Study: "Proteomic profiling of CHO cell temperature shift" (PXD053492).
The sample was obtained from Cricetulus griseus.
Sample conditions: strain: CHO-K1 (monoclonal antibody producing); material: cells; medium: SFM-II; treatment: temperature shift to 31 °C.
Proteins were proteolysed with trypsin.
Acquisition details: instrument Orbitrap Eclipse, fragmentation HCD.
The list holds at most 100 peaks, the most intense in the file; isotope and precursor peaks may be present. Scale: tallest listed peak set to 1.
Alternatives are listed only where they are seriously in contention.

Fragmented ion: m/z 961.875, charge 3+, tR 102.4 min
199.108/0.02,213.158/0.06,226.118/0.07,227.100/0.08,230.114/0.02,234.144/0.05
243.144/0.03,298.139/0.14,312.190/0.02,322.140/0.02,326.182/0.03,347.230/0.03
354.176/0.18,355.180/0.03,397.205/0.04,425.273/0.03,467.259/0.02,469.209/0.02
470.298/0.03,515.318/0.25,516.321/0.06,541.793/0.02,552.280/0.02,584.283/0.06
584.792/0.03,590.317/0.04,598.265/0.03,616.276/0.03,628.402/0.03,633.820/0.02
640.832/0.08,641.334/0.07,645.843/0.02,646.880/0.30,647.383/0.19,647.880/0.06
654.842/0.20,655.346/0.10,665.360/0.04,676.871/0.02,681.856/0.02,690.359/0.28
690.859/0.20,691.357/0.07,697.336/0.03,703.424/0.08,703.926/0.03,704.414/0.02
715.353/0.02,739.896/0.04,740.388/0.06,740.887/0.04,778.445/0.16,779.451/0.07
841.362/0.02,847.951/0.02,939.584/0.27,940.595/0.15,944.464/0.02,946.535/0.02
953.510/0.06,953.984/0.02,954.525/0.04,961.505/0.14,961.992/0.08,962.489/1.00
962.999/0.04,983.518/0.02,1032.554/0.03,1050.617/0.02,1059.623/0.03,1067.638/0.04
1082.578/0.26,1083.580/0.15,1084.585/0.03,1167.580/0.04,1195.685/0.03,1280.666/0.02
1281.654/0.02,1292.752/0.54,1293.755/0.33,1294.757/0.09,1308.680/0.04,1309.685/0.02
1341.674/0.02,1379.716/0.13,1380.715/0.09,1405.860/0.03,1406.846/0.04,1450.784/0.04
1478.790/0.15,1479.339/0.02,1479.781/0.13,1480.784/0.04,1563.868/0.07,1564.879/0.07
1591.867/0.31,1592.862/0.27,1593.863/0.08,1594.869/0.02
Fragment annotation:
m/z 234.144: y2 +SK
m/z 347.230: y3 +I
m/z 515.318: y5 +PA
m/z 628.402: y6 +I
m/z 939.584: y9 +PTL
m/z 470.298: y9++
m/z 1067.638: y10 +Q
m/z 1195.685: y12 +GA
m/z 1292.752: y13 +P
m/z 646.880: y13++
m/z 1405.860: y14 +L
m/z 703.424: y14++
m/z 213.158: b2 +VL
m/z 1082.578: b9
m/z 541.793: b9++
m/z 590.317: b10++ +P
m/z 1308.680: b11 +E
m/z 654.842: b11++
m/z 1379.716: b12 +A
m/z 690.359: b12++
m/z 1478.790: b13 +V
m/z 739.896: b13++
m/z 1591.867: b14 +L
m/z 1050.617: y10-NH3
m/z 645.843: b11-H2O++
m/z 681.856: b12-NH3++
m/z 1450.784: a13
m/z 1563.868: a14
m/z 199.108: int. PT
m/z 226.118: int. QP
m/z 227.100: int. EP
m/z 298.139: int. PEA
m/z 312.190: int. PTL
m/z 354.176: int. PGAQ
m/z 397.205: int. PEAV
m/z 425.273: int. PTLI
m/z 552.280: int. PGAQPT
m/z 355.180: int. PGAQ isotope
m/z 516.321: y5 isotope
m/z 647.383: y13++ isotope
m/z 647.880: y13++ 2nd isotope
m/z 655.346: b11++ isotope
m/z 690.859: b12++ isotope
m/z 691.357: b12++ 2nd isotope
m/z 703.926: y14++ isotope
m/z 940.595: y9 isotope
m/z 1083.580: b9 isotope
m/z 1084.585: b9 2nd isotope
m/z 1293.755: y13 isotope
m/z 1294.757: y13 2nd isotope
m/z 1309.685: b11 isotope
m/z 1380.715: b12 isotope
m/z 1479.781: b13 isotope
m/z 1480.784: b13 2nd isotope
m/z 1564.879: a14 isotope
m/z 1592.862: b14 isotope
m/z 1593.863: b14 2nd isotope
m/z 1594.869: b14 3rd isotope
Interpretation: VLVQVREEEPEAVLPGAQPTLIPAISK (confidence 0.99)
Elemental formula: C130H219N33O40
Theoretical neutral mass: 2882.6117 Da
Bonds covered: 14 of 26
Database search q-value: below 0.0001